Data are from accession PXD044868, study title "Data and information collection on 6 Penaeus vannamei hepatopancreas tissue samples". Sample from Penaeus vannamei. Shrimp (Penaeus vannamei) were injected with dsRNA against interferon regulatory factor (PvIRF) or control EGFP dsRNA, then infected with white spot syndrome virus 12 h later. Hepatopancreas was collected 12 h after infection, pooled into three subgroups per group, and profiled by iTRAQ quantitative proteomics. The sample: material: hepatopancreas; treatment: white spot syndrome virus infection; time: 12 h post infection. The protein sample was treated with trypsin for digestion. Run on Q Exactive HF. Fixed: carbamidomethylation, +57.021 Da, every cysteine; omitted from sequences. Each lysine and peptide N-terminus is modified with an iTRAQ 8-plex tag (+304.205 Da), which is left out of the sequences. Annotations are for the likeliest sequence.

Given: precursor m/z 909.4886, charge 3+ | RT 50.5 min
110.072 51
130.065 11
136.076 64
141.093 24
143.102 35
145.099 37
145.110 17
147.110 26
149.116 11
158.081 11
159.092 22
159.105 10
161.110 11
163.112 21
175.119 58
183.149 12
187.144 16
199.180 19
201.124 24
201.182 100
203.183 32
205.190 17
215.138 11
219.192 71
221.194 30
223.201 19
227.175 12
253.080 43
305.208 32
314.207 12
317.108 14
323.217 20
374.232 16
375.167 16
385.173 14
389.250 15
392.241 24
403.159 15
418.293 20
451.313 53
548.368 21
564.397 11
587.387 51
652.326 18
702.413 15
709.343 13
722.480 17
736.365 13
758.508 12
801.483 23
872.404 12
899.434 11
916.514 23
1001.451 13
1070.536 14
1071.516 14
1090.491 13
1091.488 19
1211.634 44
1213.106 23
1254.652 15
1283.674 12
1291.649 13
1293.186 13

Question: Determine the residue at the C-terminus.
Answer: Arginine, i.e. R.

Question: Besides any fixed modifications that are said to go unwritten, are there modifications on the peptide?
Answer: No, there is none to report.

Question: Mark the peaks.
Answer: 175.119 is y_1; 389.250 is y_3; 587.387 is y_5; 702.413 is y_6; 801.483 is y_7; 916.514 is y_8; 392.241 is b_1; 652.326 is b_3; 709.343 is b_4; 872.404 is b_5; 1001.451 is b_6; 1070.536 is b_13^2; 1211.634 is b_16-NH3^2; 314.207 is int(VTI); 136.076 is Imm-Y

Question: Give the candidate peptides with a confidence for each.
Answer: SMEGYETLYKDVDVVTIR - confident, 99%